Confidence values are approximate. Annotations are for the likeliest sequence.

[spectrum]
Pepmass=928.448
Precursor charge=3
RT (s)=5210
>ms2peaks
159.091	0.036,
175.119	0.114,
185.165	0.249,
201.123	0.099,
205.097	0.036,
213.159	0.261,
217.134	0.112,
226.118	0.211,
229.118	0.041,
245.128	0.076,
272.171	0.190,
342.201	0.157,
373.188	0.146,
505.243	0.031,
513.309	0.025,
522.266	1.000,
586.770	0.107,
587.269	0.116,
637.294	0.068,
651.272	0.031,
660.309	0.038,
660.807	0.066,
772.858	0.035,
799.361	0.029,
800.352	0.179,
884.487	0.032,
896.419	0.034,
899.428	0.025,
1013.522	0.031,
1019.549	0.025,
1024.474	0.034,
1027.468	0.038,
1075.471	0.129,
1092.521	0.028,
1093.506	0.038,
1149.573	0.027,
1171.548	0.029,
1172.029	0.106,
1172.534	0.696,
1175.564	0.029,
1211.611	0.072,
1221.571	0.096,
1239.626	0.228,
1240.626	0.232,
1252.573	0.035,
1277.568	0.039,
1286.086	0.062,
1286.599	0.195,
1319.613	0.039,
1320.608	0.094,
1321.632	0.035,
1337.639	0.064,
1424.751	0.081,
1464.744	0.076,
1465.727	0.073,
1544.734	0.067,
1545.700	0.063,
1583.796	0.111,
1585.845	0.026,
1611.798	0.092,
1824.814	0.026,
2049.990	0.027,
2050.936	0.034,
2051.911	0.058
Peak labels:
| m/z | ion |
|---|---|
| 175.119 | y1 |
| 522.266 | y4 |
| 637.294 | y5 |
| 800.352 | y6 |
| 1075.471 | y8 |
| 1172.534 | y9 |
| 586.770 | y9 2+ |
| 1319.613 | y10 |
| 660.309 | y10 2+ |
| 1544.734 | y12 |
| 772.858 | y12 2+ |
| 1172.029 | y19 2+ |
| 1221.571 | y20 2+ |
| 1286.086 | y21 2+ |
| 213.159 | b2 |
| 342.201 | b3 |
| 884.487 | b8 |
| 1013.522 | b9 |
| 1239.626 | b11 |
| 1464.744 | b13 |
| 1611.798 | b14 |
| 505.243 | y4-NH3 |
| 1277.568 | y21-NH3 2+ |
| 1171.548 | b20-NH3 2+ |
| 185.165 | a2 |
| 1583.796 | a14 |
| 201.123 | int VE-CO |
| 217.134 | int FP-CO |
| 226.118 | int PQ |
| 229.118 | int VE |
| 245.128 | int FP |
| 373.188 | int PQF |
| 651.272 | int PFQYD |
| 587.269 | y9 2+ isotope |
| 1240.626 | b11 isotope |
Top candidate: LVEVGTEREPEPQFPFQYDPSYR, 0.99
PTMs: none; Molecular formula: C127H183N31O40; Theoretical neutral mass: 2782.3239 Da; Explained intensity: 77%; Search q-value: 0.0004; Source protein: G-protein coupled receptor-associated sorting protein 1 (Gprasp1, Q920R4); Position in protein: 1047-1069; Protein's organism: Rattus norvegicus; Residues whose order the peaks leave open: L1-V2, G5-R8, P10-E11, P12-Q13, F16-Q17, P20-Y22

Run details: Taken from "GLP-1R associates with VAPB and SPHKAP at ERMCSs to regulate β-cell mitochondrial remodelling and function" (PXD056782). The sample material stems from Rattus norvegicus. Recorded for this sample: material: beta cell line (insulinoma cells); extract: anti-FLAG co-immunoprecipitate, on-bead tryptic digest. Cleavage enzyme: trypsin. Setup: Q Exactive, HCD.